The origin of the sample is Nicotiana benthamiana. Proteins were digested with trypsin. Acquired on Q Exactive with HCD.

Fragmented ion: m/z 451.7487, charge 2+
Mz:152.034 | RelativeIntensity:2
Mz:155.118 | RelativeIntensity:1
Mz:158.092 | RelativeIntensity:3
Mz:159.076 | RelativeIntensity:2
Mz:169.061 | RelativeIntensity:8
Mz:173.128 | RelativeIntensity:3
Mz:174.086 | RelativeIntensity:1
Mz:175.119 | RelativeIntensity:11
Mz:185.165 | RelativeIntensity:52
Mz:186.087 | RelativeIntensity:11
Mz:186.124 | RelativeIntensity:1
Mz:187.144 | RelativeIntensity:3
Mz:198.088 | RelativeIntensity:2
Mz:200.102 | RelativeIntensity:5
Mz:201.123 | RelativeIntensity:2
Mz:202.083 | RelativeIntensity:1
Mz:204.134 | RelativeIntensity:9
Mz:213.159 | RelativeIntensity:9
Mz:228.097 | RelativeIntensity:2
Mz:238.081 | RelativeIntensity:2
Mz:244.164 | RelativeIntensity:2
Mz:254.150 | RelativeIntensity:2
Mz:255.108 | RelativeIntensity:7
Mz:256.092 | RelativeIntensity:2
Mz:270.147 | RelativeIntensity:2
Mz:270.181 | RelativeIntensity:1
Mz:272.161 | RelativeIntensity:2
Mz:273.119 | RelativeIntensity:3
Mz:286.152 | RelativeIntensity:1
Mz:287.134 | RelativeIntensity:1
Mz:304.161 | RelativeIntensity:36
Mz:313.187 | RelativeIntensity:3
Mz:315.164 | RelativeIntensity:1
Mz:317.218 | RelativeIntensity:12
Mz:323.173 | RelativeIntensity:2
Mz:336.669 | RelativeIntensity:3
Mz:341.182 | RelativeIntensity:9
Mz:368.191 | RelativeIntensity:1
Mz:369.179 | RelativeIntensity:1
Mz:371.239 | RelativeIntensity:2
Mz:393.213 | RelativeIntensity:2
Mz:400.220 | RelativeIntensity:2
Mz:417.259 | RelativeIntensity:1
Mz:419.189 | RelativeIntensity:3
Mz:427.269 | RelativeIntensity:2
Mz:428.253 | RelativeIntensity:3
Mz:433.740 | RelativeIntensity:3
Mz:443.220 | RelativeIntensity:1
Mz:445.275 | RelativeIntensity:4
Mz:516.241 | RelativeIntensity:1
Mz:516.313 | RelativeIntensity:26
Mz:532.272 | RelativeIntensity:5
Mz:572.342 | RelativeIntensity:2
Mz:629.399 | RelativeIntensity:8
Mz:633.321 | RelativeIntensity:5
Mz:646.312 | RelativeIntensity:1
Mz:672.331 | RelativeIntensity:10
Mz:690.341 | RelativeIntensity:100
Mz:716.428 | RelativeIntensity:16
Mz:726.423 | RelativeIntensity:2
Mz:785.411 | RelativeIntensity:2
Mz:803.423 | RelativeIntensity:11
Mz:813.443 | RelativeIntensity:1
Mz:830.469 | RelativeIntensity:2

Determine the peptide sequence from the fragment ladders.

The 2+ precursor at m/z 451.7487 corresponds to a neutral mass of 901.483 Da.

y ladder from the C-terminus, baseline water + proton = 19.018:
y1 175.119: +156.101 = R
y2 304.161: +129.042 = E
y3 419.189: +115.028 = D
y4 532.272: +113.083 = L/I
y5 633.321: +101.049 = T
y6 690.341: +57.020 = G
y7 803.423: +113.082 = L/I
From the last y ion to the whole peptide (MH+): 99.07 = V

b series, read from the N-terminus, starting from a proton (1.007):
b2 213.159: +212.152 = perhaps L/I + V (order unknown)
b3 270.181: +57.022 = G

The peptide assignment is VIGTLDER, for which the calculated mass is 901.487 Da. The mass differences alone cannot distinguish L from I.

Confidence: 99%
Interpreted peaks: y1 (175.119) | y2 (304.161) | y3 (419.189) | y4 (532.272) | y5 (633.321) | y6 (690.341) | y7 (803.423) | b2 (213.159) | b3 (270.181) | y1-NH3 (158.092) | y2-H2O (286.152) | y2-NH3 (287.134) | y6-H2O (672.331) | y6-H2O++ (336.669) | y7-H2O (785.411) | y7-H2O++ (393.213) | a2 (185.165) | internal GT (159.076) | internal IGT-H2O (254.150) | internal IGT (272.161)
Looks chimeric with: ANSLAQLGK (2+, m/z 451.26): b2 (186.087) | y2 (204.134) | b3 (273.119) | y3 (317.218) | y4 (445.275) | y5 (516.313) | y6 (629.399) | y7 (716.428) | y8 (830.469)